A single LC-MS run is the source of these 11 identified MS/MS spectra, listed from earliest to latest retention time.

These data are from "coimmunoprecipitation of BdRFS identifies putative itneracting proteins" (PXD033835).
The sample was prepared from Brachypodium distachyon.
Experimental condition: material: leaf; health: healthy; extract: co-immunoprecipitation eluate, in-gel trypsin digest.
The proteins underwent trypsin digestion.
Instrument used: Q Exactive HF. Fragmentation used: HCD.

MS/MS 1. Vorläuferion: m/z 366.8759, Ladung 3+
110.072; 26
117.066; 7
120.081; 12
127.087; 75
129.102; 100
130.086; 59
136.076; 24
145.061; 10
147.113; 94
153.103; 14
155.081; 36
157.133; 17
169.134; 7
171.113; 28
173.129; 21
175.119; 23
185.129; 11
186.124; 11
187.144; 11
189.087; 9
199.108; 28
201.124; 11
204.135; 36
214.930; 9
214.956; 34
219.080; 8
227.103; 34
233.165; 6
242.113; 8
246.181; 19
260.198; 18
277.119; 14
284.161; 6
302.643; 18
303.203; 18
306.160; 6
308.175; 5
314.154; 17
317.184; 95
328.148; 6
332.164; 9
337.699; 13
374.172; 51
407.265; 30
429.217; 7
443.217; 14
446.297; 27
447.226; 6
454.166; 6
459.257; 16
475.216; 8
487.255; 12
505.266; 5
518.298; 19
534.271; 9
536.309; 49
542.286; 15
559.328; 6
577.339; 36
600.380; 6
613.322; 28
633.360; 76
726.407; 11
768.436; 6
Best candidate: LASTIAVHMR, 0.90
Error: +3.9 ppm; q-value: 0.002
Matched peaks:
| m/z | ion |
|---|---|
| 110.072 | immonium H |
| 157.133 | a2 |
| 175.119 | y1 |
| 185.129 | b2 |
| 306.160 | y2 |
| 443.217 | y3 |
| 542.286 | y4 |
| 613.322 | y5 |
| 726.407 | y6 |

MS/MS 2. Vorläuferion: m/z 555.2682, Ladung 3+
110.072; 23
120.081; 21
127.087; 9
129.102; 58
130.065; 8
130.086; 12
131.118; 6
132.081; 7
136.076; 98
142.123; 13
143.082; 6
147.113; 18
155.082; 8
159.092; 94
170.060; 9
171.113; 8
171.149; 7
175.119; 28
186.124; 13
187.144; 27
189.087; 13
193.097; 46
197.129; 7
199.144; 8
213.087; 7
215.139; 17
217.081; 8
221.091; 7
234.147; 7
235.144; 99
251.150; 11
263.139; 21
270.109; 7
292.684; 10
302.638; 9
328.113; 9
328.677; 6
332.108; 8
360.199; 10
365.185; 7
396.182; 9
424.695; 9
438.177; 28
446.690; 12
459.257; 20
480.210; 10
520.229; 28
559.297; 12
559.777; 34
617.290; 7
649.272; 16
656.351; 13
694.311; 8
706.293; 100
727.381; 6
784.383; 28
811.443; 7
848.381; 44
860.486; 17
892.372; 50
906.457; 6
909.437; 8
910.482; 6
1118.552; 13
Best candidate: ITSEDPDDGFKPTGGK, 0.90
Error: +5.4 ppm; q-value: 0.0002
Matched peaks:
| m/z | ion |
|---|---|
| 120.081 | immonium F |
| 129.102 | y1-18 |
| 130.086 | y1-17 |
| 147.113 | y1 |
| 186.124 | y2-18 |
| 187.144 | a2 |
| 197.129 | b2-18 |
| 215.139 | b2 |
| 459.257 | y5 |
| 559.777 | y11^2 |
| 617.290 | y12^2 |
| 1118.552 | y11 |
Probable co-eluting peptide: YVGPDVDAM[Oxidation]K [z=2] - b2 263.139, y3 365.185, y4 480.210, y6 694.311, y8 848.381

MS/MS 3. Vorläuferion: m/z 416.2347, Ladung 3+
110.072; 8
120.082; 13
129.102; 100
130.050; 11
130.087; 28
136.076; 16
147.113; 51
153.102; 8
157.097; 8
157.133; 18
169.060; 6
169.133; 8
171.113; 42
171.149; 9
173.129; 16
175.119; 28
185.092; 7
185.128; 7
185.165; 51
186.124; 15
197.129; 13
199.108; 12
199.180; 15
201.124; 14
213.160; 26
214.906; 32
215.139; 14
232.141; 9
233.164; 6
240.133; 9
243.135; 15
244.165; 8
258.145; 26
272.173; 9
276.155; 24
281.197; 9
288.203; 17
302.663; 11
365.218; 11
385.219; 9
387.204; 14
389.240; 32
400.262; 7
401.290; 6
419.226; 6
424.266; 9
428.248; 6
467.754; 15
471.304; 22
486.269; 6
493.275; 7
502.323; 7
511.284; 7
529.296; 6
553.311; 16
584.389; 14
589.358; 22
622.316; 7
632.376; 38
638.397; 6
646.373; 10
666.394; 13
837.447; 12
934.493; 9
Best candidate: GKLETESLLEK, 0.99
Error: +0.5 ppm; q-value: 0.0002
Matched peaks:
| m/z | ion |
|---|---|
| 129.102 | y1-18 |
| 130.087 | y1-17 |
| 147.113 | y1 |
| 186.124 | b2 |
| 258.145 | y2-18 |
| 276.155 | y2 |
| 281.197 | b3-18 |
| 389.240 | y3 |
| 428.248 | b4 |
| 486.269 | b9^2 |
| 502.323 | y4 |
| 511.284 | b5-18 |
| 529.296 | b5 |
| 589.358 | y5 |

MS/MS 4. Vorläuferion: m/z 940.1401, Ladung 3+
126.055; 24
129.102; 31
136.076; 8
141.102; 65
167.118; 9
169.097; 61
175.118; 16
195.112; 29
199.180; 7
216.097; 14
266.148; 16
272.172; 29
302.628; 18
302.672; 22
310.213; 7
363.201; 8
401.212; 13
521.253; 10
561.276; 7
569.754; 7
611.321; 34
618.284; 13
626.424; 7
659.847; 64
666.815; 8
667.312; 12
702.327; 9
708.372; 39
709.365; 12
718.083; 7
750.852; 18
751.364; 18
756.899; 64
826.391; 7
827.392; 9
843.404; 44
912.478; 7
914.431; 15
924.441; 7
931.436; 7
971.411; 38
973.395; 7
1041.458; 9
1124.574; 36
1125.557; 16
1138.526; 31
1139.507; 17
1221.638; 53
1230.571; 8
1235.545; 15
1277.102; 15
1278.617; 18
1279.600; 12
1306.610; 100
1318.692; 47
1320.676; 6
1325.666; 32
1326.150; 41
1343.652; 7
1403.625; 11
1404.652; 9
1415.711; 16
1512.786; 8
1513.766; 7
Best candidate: APPPPPRDEYGEPPPPPLAPGQGGQSGR, 0.90
Error: +5.3 ppm; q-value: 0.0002
Matched peaks:
| m/z | ion |
|---|---|
| 136.076 | immonium Y |
| 141.102 | a2 |
| 167.118 | internal PP-28 |
| 169.097 | b2 |
| 175.118 | y1 |
| 195.112 | internal PP |
| 216.097 | internal QS |
| 266.148 | b3 |
| 363.201 | b4 |
| 561.276 | y6 |
| 611.321 | y13^2 |
| 659.847 | y14^2 |
| 702.327 | b13^2 |
| 708.372 | y15^2 |
| 750.852 | b14^2 |
| 756.899 | y16^2 |
| 826.391 | y9-17 |
| 843.404 | y9 |
| 914.431 | y10 |
| 1124.574 | y12 |
| 1221.638 | y13 |
| 1306.610 | b12 |
| 1318.692 | y14 |
| 1325.666 | y26^2 |
| 1415.711 | y15 |
| 1512.786 | y16 |

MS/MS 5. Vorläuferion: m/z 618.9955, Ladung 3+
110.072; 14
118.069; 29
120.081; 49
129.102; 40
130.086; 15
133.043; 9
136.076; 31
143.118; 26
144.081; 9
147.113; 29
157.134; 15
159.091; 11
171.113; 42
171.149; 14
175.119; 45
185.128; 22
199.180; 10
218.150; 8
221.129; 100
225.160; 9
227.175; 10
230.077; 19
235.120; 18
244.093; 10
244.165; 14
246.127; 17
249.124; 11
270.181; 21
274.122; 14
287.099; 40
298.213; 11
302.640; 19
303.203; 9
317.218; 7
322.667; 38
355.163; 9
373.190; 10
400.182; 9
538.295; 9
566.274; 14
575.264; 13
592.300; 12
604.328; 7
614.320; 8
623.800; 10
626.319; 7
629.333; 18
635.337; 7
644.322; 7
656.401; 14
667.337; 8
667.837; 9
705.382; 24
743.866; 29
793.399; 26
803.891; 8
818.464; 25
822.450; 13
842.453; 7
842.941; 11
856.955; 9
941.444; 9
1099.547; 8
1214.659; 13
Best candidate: VAVVGGDGIGEDAGDVIRR, 0.90
Error: +2.8 ppm; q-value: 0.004
Matched peaks:
| m/z | ion |
|---|---|
| 143.118 | a2 |
| 171.113 | b2 |
| 175.119 | y1 |
| 230.077 | internal GGD |
| 244.093 | internal DAG |
| 270.181 | b3 |
| 287.099 | internal GGDG |
| 629.333 | y12^2 |
| 743.866 | y15^2 |
| 793.399 | y16^2 |
| 842.941 | y17^2 |

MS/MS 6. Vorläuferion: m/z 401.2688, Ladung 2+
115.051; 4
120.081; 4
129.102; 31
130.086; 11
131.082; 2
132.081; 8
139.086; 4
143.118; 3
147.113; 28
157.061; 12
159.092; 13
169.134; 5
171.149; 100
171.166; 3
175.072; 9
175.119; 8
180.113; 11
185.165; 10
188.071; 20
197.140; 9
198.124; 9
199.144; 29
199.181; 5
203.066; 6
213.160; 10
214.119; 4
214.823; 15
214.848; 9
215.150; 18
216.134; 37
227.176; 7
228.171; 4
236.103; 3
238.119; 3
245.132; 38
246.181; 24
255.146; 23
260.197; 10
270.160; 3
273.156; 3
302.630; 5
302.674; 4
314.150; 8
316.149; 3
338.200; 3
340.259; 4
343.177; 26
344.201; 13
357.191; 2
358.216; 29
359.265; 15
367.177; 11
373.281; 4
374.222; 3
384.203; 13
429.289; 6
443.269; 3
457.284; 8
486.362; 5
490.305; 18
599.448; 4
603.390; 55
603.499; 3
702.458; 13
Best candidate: VVIMLVK, 0.99
Error: +4.6 ppm; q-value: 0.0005
Matched peaks:
| m/z | ion |
|---|---|
| 129.102 | y1-18 |
| 130.086 | y1-17 |
| 147.113 | y1 |
| 171.149 | a2 |
| 199.144 | b2 |
| 228.171 | y2-18 |
| 246.181 | y2 |
| 344.201 | internal VIM |
| 358.216 | internal IML |
| 359.265 | y3 |
| 443.269 | b4 |
| 457.284 | internal VIML |
| 490.305 | y4 |
| 603.390 | y5 |
| 702.458 | y6 |

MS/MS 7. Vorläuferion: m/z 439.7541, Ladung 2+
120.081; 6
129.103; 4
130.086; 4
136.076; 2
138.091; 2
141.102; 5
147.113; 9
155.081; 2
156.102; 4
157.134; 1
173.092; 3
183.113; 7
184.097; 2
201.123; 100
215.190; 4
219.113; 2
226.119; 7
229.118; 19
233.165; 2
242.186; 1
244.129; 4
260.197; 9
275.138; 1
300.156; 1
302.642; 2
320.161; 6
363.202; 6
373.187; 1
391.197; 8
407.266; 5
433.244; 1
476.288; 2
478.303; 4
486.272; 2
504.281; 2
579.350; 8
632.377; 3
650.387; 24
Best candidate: DLATAFIK, 0.99
Error: +3.1 ppm; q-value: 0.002
Matched peaks:
| m/z | ion |
|---|---|
| 120.081 | immonium F |
| 129.103 | y1-18 |
| 130.086 | y1-17 |
| 147.113 | y1 |
| 155.081 | internal AT-18 |
| 173.092 | internal AT |
| 201.123 | a2 |
| 219.113 | internal AF |
| 226.119 | internal ATA-18 |
| 229.118 | b2 |
| 242.186 | y2-18 |
| 244.129 | internal ATA |
| 260.197 | y2 |
| 300.156 | b3 |
| 320.161 | internal TAF |
| 391.197 | internal ATAF |
| 407.266 | y3 |
| 433.244 | internal TAFI |
| 478.303 | y4 |
| 579.350 | y5 |
| 632.377 | y6-18 |
| 650.387 | y6 |

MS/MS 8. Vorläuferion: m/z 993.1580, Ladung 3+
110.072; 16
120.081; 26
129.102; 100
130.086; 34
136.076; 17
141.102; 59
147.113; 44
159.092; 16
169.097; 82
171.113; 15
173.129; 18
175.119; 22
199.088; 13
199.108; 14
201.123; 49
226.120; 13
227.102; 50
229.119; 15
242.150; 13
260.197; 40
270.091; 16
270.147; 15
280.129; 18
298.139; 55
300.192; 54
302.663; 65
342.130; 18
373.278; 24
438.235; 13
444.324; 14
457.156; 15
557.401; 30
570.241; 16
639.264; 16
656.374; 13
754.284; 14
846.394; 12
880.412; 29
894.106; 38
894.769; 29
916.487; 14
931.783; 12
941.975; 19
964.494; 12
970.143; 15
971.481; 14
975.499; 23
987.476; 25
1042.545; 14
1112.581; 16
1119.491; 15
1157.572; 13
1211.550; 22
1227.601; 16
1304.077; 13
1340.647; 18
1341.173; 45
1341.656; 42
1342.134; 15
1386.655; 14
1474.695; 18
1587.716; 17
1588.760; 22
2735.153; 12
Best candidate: APEPEDDIMNEKNPRPLDEDDIALLK, 0.90
Error: +4.5 ppm; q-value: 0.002
Matched peaks:
| m/z | ion |
|---|---|
| 129.102 | y1-18 |
| 130.086 | y1-17 |
| 141.102 | a2 |
| 147.113 | y1 |
| 169.097 | b2 |
| 260.197 | y2 |
| 270.147 | a3 |
| 280.129 | b3-18 |
| 298.139 | b3 |
| 342.130 | internal PED |
| 373.278 | y3 |
| 444.324 | y4 |
| 457.156 | internal PEDD |
| 557.401 | y5 |
| 570.241 | internal PEDDI |
| 639.264 | b6 |
| 754.284 | b7 |
| 894.106 | y23^3 |
| 916.487 | y8 |
| 987.476 | precursor-17^3 |
| 1112.581 | y19^2 |
| 1227.601 | y21^2 |
| 1340.647 | y23^2 |

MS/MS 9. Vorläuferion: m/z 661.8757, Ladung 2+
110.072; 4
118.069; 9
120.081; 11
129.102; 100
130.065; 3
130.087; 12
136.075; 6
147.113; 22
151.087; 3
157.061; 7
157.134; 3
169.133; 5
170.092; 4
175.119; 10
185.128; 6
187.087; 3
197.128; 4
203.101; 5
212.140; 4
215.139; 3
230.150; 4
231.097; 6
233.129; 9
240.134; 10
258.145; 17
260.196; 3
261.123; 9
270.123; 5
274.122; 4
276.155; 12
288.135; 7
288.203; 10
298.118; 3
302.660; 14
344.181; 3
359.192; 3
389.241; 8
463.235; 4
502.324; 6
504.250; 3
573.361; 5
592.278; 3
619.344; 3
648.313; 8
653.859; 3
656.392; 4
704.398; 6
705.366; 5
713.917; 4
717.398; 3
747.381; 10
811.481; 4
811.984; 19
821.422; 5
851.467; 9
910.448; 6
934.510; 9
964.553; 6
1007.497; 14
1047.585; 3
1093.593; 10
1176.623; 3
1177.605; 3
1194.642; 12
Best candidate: KTELFMALIEK, 0.99
Error: +4.0 ppm; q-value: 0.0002
Matched peaks:
| m/z | ion |
|---|---|
| 120.081 | immonium F |
| 129.102 | y1-18 |
| 130.087 | y1-17 |
| 147.113 | y1 |
| 212.140 | b2-18 |
| 230.150 | b2 |
| 258.145 | y2-18 |
| 276.155 | y2 |
| 344.181 | internal TEL |
| 359.192 | b3 |
| 389.241 | y3 |
| 463.235 | internal LFMA |
| 502.324 | y4 |
| 573.361 | y5 |
| 619.344 | b5 |
| 704.398 | y6 |
| 821.422 | b7 |
| 851.467 | y7 |
| 934.510 | b8 |
| 964.553 | y8 |
| 1047.585 | b9 |
| 1093.593 | y9 |
| 1176.623 | b10 |
| 1177.605 | y10-17 |
| 1194.642 | y10 |

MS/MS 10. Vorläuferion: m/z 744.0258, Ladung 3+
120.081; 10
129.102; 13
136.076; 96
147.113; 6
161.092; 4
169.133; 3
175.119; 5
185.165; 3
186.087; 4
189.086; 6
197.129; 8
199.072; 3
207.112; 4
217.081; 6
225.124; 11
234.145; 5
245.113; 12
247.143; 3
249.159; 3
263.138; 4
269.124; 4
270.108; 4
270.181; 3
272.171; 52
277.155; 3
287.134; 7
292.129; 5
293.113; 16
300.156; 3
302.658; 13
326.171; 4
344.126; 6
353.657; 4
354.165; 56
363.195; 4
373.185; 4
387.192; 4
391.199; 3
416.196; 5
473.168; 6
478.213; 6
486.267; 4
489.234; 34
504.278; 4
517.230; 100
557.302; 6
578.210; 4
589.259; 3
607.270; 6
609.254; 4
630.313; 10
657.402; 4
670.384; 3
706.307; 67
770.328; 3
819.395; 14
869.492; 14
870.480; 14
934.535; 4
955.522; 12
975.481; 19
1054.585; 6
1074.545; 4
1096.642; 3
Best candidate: TSDGFVYVASEVGVIPMDESK, 0.99
Error: +2.0 ppm; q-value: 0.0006
Matched peaks:
| m/z | ion |
|---|---|
| 120.081 | immonium F |
| 129.102 | y1-18 |
| 136.076 | immonium Y |
| 147.113 | y1 |
| 161.092 | a2 |
| 189.086 | b2 |
| 234.145 | y2 |
| 270.181 | internal GVI |
| 344.126 | internal PMD |
| 353.657 | y6^2 |
| 473.168 | internal PMDE |
| 478.213 | y4 |
| 589.259 | b6-18 |
| 607.270 | b6 |
| 609.254 | y5 |
| 706.307 | y6 |
| 770.328 | b7 |
| 819.395 | y7 |
| 975.481 | y9 |
| 1074.545 | y10 |

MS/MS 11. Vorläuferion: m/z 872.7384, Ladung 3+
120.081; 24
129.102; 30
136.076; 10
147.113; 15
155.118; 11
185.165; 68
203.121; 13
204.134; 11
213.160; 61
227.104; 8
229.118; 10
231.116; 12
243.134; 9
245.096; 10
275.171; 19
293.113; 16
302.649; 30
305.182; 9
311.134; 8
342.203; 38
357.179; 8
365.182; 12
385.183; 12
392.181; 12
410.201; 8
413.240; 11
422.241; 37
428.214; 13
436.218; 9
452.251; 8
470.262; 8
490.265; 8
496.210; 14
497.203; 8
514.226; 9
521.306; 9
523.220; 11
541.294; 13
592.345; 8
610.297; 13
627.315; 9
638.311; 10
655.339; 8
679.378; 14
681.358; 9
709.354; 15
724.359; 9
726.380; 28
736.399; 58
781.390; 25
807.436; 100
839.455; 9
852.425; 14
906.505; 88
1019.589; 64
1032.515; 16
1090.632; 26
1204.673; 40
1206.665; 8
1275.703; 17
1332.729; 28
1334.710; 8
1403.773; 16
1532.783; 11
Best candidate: VMYEVFPM[Oxidation]SFLM[Oxidation]EQAGGQSFTGK, 0.90
Error: +7.2 ppm; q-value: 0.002
Matched peaks:
| m/z | ion |
|---|---|
| 120.081 | immonium F |
| 129.102 | y1-18 |
| 136.076 | immonium Y |
| 147.113 | y1 |
| 203.121 | a2 |
| 204.134 | y2 |
| 231.116 | b2 |
| 305.182 | y3 |
| 452.251 | y4 |
| 523.220 | b4 |
| 724.359 | y7 |
| 781.390 | y8 |
| 852.425 | y9 |